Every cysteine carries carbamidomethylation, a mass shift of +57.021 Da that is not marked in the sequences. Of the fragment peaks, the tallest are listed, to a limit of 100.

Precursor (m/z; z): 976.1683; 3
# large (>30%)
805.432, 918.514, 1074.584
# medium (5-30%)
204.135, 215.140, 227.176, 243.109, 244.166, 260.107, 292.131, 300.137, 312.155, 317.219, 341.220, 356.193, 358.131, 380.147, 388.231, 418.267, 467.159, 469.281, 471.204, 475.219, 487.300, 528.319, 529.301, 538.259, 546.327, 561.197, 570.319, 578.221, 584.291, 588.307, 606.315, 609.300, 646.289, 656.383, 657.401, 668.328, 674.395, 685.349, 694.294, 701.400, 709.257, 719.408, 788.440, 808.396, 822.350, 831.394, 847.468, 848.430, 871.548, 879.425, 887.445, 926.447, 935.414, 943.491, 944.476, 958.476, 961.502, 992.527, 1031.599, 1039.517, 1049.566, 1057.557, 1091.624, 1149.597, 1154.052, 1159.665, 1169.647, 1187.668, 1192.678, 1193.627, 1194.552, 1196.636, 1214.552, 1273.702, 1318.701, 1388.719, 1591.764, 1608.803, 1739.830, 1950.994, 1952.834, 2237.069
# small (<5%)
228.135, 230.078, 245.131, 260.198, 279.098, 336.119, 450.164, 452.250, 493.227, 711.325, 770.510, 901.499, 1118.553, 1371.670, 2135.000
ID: no peptide assigned
Neutral mass: 2925.483 Da

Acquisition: This sample is of Sordaria macrospora origin. Sample conditions: material: mycelium; medium: Sordaria Westergaard's medium with 50 nM biotin and 40 mg/L arginine; time: 4 days growth; treatment: biotin boost 10 µM, 30 min; extract: biotin affinity purification (Strep-Tactin). The digest was prepared with trypsin. Instrument used: Q Exactive HF. Note that fragments of known charge are reported as if singly charged.